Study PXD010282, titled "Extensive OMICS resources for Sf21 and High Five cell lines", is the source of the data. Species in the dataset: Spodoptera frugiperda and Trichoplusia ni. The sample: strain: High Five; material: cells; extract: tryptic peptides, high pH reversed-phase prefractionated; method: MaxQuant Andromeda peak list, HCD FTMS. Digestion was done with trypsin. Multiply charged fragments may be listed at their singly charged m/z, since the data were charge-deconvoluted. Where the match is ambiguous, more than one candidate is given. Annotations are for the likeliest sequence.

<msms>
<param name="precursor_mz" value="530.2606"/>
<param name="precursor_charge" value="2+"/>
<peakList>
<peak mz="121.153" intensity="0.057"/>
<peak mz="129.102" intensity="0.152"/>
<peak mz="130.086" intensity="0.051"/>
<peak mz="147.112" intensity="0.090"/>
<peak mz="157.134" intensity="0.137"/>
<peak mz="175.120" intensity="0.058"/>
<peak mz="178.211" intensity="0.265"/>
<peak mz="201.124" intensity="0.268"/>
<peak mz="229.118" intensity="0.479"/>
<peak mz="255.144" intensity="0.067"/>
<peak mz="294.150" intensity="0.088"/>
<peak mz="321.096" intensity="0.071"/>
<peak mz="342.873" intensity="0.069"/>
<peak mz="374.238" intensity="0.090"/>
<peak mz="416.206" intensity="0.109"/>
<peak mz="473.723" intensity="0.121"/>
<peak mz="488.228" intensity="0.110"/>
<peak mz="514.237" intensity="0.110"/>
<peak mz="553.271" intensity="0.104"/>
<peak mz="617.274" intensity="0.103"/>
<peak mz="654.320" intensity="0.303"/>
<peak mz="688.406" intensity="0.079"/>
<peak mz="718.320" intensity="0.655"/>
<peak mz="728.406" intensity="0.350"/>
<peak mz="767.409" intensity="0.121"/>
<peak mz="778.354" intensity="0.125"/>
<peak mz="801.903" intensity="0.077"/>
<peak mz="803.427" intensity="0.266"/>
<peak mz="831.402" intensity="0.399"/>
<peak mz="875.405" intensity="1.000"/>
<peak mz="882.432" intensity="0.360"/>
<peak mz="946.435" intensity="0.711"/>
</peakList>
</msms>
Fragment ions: y1-H2O (129.102), y1-NH3 (130.086), y1 (147.112), a2 (201.124), b2 (229.118), y2 (294.150), y7++ (416.206), y8++ (473.723), y4 (488.228), y5-CH4SO (553.271), y5 (617.274), y6-CH4SO (654.320), y6 (718.320), y7-CH4SO (767.409), y7 (831.402), y8-CH4SO (882.432), y8 (946.435)
Possible peptides:
* IDLTEGHM(+15.99)K (high, 99%)
Elemental formula: C44H74N12O16S; Calculated monoisotopic mass: 1058.5066 Da; Matched intensity: 60%; Cleavages seen: 7 of 8; Neutral mass: 1058.507 Da